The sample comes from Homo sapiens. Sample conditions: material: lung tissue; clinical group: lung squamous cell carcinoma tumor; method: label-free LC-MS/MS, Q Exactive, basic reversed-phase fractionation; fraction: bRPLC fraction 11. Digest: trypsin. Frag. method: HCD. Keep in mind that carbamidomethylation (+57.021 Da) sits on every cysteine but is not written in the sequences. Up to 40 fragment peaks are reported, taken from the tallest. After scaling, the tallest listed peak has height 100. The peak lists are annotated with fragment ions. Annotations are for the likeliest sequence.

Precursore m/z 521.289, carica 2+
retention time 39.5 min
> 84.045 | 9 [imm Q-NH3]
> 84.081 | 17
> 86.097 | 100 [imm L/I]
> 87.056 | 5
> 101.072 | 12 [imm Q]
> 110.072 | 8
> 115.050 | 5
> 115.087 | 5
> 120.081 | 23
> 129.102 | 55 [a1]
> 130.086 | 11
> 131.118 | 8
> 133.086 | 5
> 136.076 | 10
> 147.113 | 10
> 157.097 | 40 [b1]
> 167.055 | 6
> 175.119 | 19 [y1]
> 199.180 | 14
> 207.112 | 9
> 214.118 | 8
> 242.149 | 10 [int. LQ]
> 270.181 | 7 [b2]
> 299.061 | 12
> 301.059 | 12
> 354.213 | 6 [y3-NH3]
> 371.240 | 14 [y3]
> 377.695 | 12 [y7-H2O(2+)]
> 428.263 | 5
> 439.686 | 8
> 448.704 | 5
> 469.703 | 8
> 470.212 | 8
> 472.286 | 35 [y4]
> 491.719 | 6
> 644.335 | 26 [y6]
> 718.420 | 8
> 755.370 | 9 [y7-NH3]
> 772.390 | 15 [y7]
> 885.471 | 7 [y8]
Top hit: [Carbamyl]-LLQGDTPVR (99%)
Mods: carbamylation on the N-terminus | Elemental formula: C44H76N14O15 | Calculated mass: 1040.5615 Da | Backbone bonds with an ion: 6 of 8 | Order not fixed by the main ion series: G4-D5, P7-V8